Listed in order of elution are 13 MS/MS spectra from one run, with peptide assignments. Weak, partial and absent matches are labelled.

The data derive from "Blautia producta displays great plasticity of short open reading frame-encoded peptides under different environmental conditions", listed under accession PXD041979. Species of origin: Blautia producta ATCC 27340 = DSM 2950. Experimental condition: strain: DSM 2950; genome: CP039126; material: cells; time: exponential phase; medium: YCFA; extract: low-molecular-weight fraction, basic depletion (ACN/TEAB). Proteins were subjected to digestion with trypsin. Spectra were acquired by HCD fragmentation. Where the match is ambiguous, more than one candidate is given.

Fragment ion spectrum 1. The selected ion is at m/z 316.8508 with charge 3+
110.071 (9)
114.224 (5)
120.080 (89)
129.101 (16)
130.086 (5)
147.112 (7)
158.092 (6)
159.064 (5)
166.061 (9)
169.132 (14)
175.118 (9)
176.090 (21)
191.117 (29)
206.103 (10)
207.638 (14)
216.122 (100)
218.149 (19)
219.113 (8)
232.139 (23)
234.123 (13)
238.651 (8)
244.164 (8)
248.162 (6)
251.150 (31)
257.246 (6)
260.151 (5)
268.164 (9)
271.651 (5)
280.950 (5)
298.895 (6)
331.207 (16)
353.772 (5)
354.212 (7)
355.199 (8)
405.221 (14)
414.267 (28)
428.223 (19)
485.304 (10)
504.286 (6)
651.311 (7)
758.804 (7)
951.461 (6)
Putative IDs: {"IHPGVNVGR": "highly likely, 95%"}
Mass error: +0.5 ppm | Taxon: Blautia producta
Fragment assignments: {"y1": 175.118, "y2": 232.139, "y3": 331.207, "b2": 251.150, "b4": 405.221, "b5": 504.286, "y1-NH3": 158.092, "y4-NH3": 428.223, "immonium H": 110.071}

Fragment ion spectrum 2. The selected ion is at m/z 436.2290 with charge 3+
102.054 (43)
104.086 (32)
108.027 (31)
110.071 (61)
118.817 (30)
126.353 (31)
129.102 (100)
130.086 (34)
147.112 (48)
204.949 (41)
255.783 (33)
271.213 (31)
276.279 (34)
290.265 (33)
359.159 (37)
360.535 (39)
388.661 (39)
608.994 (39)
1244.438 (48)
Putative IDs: not identified

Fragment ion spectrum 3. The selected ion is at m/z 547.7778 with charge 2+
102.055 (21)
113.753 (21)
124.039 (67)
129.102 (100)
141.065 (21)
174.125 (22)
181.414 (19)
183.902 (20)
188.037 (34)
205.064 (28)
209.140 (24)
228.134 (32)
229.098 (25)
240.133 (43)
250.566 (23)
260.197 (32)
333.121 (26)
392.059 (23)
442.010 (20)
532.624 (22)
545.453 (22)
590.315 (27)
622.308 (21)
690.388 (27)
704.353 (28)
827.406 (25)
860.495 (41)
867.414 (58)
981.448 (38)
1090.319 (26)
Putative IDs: {"INYNNTVEK": "highly likely, 90%"}
Mass error: +0.6 ppm | Taxon: Blautia producta
Fragment assignments: {"y5": 590.315, "y6": 704.353, "y7": 867.414, "y8": 981.448, "b2": 228.134, "y1-H2O": 129.102, "immonium E": 102.055}

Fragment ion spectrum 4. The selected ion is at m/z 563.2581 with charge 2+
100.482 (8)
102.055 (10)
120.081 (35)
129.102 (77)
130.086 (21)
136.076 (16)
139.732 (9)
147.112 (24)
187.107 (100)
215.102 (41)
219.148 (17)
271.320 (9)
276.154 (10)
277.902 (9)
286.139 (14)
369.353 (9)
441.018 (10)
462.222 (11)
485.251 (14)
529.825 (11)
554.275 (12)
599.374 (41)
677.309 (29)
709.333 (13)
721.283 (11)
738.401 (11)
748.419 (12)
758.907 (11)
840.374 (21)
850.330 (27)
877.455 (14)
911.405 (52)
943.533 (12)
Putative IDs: {"DVAYSQEADK": "highly likely, 90%"}
Mass error: +2.7 ppm | Taxon: Blautia producta
Fragment assignments: {"y1": 147.112, "y4": 462.222, "y6": 677.309, "y7": 840.374, "y8": 911.405, "b2": 215.102, "b3": 286.139, "y1-H2O": 129.102, "y1-NH3": 130.086, "a2": 187.107, "immonium E": 102.055, "immonium Y": 136.076}

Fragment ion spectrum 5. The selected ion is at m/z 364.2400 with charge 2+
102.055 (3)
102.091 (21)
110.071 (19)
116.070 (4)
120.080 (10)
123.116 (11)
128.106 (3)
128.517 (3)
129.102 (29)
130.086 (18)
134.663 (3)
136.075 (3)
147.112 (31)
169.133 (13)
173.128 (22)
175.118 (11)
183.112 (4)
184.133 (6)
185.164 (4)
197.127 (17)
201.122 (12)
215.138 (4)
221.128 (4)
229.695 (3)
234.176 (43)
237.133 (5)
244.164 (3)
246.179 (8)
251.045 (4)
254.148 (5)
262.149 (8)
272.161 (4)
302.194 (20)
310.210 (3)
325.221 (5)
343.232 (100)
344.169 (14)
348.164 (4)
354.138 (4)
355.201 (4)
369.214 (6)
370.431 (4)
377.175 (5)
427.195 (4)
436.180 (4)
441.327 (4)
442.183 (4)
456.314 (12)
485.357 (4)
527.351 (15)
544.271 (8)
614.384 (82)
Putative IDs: {"ISALPVK": "almost certain, 98%"}
Mass error: +2.0 ppm | Taxon: Blautia producta
Fragment assignments: {"y1": 147.112, "y2": 246.179, "y3": 343.232, "y4": 456.314, "y5": 527.351, "y6": 614.384, "b2": 201.122, "b3": 272.161, "y1-H2O": 129.102, "y1-NH3": 130.086, "y3-H2O": 325.221, "b2-H2O": 183.112, "b3-H2O": 254.148, "a2": 173.128, "a3": 244.164, "internal PV-CO": 169.133, "internal PV": 197.127, "internal LPV": 310.210, "internal SALP": 369.214}

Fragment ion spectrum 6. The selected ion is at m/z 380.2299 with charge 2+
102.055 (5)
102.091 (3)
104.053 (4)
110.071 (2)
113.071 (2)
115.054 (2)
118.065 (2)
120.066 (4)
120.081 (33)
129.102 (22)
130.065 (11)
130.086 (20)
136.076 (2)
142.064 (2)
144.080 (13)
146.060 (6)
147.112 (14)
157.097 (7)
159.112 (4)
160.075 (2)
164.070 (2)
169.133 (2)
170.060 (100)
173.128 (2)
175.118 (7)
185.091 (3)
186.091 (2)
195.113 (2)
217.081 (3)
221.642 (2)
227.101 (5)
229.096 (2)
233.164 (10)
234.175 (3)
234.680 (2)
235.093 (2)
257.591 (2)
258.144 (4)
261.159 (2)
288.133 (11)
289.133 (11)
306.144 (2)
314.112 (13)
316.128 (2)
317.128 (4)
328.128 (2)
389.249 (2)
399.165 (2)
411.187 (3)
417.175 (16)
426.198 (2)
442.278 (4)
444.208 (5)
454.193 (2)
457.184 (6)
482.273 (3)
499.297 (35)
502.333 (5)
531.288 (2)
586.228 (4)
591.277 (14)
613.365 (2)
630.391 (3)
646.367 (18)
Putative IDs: {"IFGPVAR": "about even, 55%", "none of these": "about even, 45%"}
Fragment assignments: {"y1": 175.118, "y4": 442.278, "y4²⁺": 221.642, "y5": 499.297, "y6": 646.367, "b2": 261.159, "y5-NH3": 482.273, "a2": 233.164, "immonium F": 120.081}

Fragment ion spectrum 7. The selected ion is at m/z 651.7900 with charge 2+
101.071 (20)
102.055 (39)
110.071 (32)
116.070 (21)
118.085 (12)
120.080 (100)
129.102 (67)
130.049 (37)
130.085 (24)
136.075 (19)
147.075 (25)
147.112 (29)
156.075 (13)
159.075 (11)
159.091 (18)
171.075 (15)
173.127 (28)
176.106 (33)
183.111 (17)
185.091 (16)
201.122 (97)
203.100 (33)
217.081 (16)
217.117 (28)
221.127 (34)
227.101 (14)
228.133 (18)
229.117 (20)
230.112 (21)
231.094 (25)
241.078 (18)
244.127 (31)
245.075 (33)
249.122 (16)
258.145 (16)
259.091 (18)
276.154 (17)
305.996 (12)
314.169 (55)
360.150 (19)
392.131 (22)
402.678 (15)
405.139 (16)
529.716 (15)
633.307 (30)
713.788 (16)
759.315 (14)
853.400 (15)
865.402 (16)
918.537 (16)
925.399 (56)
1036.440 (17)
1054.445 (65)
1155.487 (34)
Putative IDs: {"FTEYEVEEEK": "highly likely, 95%"}
Mass error: -0.7 ppm | Taxon: Blautia producta
Fragment assignments: {"y1": 147.112, "y2": 276.154, "y5": 633.307, "y7": 925.399, "y8": 1054.445, "y9": 1155.487, "b2": 249.122, "y1-H2O": 129.102, "y1-NH3": 130.085, "y2-H2O": 258.145, "y8-H2O": 1036.440, "b3-H2O": 360.150, "a2": 221.127, "immonium E": 102.055, "immonium F": 120.080, "immonium Y": 136.075}

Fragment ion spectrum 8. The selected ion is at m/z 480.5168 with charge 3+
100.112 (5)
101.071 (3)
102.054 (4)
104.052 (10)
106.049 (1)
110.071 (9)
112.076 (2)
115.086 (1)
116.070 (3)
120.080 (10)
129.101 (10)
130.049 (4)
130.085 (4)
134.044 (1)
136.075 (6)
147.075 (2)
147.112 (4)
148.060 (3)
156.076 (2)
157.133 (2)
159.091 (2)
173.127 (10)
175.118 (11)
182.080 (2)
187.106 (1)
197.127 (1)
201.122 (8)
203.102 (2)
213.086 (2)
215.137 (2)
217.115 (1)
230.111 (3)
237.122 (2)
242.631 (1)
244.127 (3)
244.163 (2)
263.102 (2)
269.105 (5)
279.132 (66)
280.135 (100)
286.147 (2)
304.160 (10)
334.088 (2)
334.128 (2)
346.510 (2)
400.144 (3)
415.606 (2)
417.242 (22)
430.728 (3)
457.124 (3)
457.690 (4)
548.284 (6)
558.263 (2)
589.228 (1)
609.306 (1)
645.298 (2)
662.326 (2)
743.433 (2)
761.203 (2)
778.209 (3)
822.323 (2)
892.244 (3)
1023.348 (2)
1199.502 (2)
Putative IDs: unassigned

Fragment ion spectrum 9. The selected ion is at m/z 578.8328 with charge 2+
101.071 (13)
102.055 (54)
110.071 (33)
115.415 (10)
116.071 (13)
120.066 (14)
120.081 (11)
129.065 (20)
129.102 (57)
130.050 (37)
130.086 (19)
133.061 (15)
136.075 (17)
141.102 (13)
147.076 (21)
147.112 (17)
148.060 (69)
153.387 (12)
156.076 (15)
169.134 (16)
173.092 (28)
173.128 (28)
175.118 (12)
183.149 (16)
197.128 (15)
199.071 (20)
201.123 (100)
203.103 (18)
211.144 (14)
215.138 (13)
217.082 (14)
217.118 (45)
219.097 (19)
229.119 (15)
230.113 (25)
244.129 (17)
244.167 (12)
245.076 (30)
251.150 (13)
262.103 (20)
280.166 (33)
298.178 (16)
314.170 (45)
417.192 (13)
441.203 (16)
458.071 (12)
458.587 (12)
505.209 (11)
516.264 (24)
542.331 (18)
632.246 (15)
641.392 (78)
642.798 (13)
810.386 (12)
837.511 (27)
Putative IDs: {"KQVSVVPVTAE": "highly likely, 85%", "none of these": "less likely, 15%"}
Mass error: +1.0 ppm | Taxon: Blautia producta
Fragment assignments: {"y1": 148.060, "y2": 219.097, "y5": 516.264, "b5": 542.331, "b6": 641.392, "b8": 837.511, "y1-H2O": 130.050, "internal PVT-H2O": 280.166, "internal PVT": 298.178, "immonium Q": 101.071, "immonium E": 102.055}

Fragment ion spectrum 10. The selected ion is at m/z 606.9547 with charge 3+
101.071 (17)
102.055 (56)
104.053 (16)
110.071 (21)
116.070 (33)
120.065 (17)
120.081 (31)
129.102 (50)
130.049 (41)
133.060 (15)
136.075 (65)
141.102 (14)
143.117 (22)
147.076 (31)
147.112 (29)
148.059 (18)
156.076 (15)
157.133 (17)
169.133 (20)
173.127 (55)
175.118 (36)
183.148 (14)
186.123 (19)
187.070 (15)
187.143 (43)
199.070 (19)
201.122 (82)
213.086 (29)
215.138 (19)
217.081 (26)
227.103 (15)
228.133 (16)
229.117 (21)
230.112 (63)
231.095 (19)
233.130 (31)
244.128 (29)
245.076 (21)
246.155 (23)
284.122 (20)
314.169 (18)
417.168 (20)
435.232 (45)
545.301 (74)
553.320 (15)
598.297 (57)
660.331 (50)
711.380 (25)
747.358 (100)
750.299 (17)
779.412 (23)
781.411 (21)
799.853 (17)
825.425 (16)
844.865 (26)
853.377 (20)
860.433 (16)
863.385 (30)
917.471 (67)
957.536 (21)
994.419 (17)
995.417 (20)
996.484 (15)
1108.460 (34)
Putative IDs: {"IGYREEDMNLYYPR": "almost certain, 98%"}
Mass error: +0.9 ppm | Taxon: Blautia producta
Fragment assignments: {"y1": 175.118, "y3": 435.232, "y4": 598.297, "y5": 711.380, "y6": 825.425, "y13²⁺": 853.377, "b7": 863.385, "b8": 994.419, "b9": 1108.460, "y13-NH3²⁺": 844.865, "a2": 143.117, "immonium E": 102.055, "immonium M": 104.053, "immonium Y": 136.075, "b8 M+1": 995.417}

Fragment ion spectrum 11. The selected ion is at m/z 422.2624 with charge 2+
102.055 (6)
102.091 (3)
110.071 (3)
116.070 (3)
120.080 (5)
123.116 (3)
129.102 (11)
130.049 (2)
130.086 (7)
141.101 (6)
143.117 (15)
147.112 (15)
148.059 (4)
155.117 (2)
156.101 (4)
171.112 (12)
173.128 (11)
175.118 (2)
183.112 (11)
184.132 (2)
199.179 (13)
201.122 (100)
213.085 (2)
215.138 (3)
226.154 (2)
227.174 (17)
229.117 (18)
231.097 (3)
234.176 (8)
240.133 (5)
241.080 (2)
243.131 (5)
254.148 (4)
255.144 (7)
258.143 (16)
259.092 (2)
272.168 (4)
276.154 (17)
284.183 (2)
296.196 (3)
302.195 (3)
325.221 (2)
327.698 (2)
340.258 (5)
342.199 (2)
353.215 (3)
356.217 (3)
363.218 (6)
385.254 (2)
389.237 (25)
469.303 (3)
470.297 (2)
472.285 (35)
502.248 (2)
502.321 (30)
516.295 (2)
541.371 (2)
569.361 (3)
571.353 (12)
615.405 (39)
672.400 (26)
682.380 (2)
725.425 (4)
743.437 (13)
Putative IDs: {"DLIILEK": "more likely than not, 80%", "none of these": "less likely, 20%"}
Fragment assignments: {"y1": 147.112, "y2": 276.154, "y3": 389.237, "y4": 502.321, "y5": 615.405, "b2": 229.117, "b3": 342.199, "y1-H2O": 129.102, "y1-NH3": 130.086, "y2-H2O": 258.143, "a2": 201.122, "internal LI-CO": 199.179, "internal LE-CO": 215.138, "internal LI": 227.174, "internal LE": 243.131, "internal LII": 340.258, "internal ILE": 356.217, "internal IILE": 469.303, "immonium E": 102.055}

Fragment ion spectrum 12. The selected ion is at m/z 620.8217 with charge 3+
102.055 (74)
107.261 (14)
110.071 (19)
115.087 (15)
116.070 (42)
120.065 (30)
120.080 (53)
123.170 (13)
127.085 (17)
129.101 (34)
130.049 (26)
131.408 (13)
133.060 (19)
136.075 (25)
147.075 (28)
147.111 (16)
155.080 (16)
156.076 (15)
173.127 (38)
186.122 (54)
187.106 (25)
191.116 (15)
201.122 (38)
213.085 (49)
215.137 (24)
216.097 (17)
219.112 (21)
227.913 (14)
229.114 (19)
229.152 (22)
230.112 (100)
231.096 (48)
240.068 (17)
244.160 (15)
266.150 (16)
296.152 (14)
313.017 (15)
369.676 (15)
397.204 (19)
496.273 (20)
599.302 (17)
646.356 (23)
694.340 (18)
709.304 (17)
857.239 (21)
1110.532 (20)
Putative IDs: no peptide assigned

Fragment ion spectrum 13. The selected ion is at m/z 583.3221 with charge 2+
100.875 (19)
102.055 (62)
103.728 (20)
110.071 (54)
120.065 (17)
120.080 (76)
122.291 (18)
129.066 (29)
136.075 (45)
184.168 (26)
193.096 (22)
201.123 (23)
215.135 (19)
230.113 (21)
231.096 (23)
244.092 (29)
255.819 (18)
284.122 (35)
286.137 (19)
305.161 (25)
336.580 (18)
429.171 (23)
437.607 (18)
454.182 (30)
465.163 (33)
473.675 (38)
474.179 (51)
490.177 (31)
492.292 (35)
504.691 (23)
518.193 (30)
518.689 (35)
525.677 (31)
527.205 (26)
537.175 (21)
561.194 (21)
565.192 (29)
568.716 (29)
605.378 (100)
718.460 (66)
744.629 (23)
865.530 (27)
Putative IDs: {"GAGDFILAVFR": "highly likely, 95%"}
Mass error: +0.4 ppm | Taxon: Blautia producta
Fragment assignments: {"y4": 492.292, "y5": 605.378, "y6": 718.460, "y7": 865.530, "b2": 129.066, "y2-NH3": 305.161, "internal AGD": 244.092, "immonium F": 120.080}